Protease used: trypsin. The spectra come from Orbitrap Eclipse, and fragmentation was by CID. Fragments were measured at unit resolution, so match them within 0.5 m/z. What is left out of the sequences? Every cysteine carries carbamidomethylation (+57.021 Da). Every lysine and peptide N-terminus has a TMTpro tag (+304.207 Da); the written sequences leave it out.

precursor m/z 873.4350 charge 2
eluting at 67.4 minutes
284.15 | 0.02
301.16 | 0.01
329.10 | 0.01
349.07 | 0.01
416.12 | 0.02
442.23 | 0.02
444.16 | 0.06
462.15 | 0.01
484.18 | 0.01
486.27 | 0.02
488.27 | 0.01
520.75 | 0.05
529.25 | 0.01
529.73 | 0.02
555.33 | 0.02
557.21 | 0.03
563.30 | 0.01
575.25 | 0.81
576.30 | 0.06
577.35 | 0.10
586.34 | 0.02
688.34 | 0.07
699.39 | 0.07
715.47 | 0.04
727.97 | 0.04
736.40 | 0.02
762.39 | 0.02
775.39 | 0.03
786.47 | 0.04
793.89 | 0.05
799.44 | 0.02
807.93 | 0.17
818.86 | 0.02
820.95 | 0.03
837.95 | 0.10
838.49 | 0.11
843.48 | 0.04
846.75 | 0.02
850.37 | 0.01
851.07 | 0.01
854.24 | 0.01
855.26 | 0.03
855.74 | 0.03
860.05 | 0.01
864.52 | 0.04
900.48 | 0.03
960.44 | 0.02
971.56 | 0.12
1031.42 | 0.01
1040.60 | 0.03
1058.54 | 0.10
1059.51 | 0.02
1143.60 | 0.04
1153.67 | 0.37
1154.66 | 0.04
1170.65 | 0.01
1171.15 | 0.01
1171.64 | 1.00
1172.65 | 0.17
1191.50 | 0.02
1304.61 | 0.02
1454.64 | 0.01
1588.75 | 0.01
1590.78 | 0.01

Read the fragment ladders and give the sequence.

The uncharged mass of the precursor at m/z 873.4350 (2+) is 1744.855 Da.

From the C-terminus, the y series, with water plus one proton (19.018) as its origin:
y 575.25: +556.23 = a gap (residues unknown)
y 688.34: +113.09 = L/I
y 775.39: +87.05 = S
y 1191.50: +416.11 = a gap (residues unknown)
Gap between the last y ion and the whole peptide (MH+): 554.36 = maybe H + L/I, or S + Y, after taking off the terminal +304.21; order not shown

Stepping through the b ions from the N-terminus, beginning from a proton (1.007):
b1 442.23: +441.22 = H with the terminal +304.21
b2 555.33: +113.10 = L/I
b3 715.47: +160.14 = C(+57.02)
b4 786.47: +71.00 = A
b5 843.48: +57.01 = G
b6 900.48: +57.00 = G
b7 971.56: +71.08 = A
b8 1058.54: +86.98 = S
b9 1171.64: +113.10 = L/I
MH+ less water exceeds the last b ion by 556.21, corresponding to a gap (residues unknown)

From these steps alone: HLCAGGASL<gap 556.23>. L is written for L/I.

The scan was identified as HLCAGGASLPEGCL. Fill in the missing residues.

PEGC(cam)L weighs 556.232, for the gap of 556.23.
Total: 1744.856 Da calculated, 1744.855 Da from the precursor.

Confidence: near certain, 99%
What each peak is:
b1 442.23
b7²⁺ 486.27
b2 555.33
y5-H2O 557.21
y5 575.25
y5+i 576.30
b9-H2O²⁺ 577.35
b9²⁺ 586.34
y6 688.34
b11²⁺ 699.39
b3 715.47
b12²⁺ 727.97
y7 775.39
b4 786.47
b13²⁺ 807.93
b5 843.48
parent-H2O²⁺ 864.52
b6 900.48
b7 971.56
b8-H2O 1040.60
b8 1058.54
b8+i 1059.51
a9 1143.60
b9-H2O 1153.67
b9 1171.64
b9+i 1172.65
y12 1191.50